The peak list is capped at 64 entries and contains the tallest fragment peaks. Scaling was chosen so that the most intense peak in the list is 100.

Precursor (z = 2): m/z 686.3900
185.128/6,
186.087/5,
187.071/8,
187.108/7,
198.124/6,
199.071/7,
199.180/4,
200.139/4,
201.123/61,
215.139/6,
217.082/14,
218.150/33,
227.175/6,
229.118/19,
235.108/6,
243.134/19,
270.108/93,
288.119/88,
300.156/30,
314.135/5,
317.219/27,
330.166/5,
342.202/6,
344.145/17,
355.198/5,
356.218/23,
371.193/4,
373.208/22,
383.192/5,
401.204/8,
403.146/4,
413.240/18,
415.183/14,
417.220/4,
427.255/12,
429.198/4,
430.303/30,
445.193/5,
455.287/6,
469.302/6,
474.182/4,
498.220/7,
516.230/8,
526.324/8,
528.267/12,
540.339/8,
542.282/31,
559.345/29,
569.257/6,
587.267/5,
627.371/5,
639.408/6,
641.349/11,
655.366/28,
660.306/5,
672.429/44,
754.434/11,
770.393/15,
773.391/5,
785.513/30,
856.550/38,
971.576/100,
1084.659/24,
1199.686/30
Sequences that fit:
1. ATDIDALLELVAK | 0.99
Mods: none; Elemental formula: C61H106N14O21; Calculated mass: 1370.7657 Da; Intensity explained: 82%; Bonds covered: 10 of 12; Measured neutral mass: 1370.765 Da
Ion assignments: 185.128 [internal AL]; 187.071 [internal DA]; 199.071 [internal TD-H2O]; 199.180 [internal LL-CO]; 200.139 [y2-H2O]; 201.123 [y2-NH3]; 215.139 [internal LE-CO]; 217.082 [internal TD]; 218.150 [y2]; 227.175 [internal LL]; 229.118 [internal DI]; 243.134 [internal LE]; 270.108 [b3-H2O]; 288.119 [b3]; 300.156 [internal IDA]; 317.219 [y3]; 330.166 [internal TDI]; 342.202 [internal ELV]; 344.145 [internal DID]; 356.218 [internal LLE]; 373.208 [a4]; 383.192 [b4-H2O]; 401.204 [b4]; 413.240 [internal IDAL]; 415.183 [internal DIDA]; 427.255 [internal ALLE]; 430.303 [y4]; 445.193 [internal TDID]; 455.287 [internal LELV]; 469.302 [internal LLEL]; 498.220 [b5-H2O]; 516.230 [b5]; 559.345 [y5]; 569.257 [b6-H2O]; 587.267 [b6]; 672.429 [y6]; 785.513 [y7]; 856.550 [y8]; 971.576 [y9]; 1084.659 [y10]; 1199.686 [y11]

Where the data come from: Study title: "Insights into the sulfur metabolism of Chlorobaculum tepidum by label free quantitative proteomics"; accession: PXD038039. The sample comes from Chlorobaculum tepidum TLS. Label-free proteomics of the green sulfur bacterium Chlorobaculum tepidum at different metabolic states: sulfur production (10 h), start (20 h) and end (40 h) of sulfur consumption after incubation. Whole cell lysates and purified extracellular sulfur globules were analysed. Sample details: material: whole cell lysate; time: 20 hours post incubation. Digestion of the proteins employed trypsin. How were the ions fragmented? By HCD.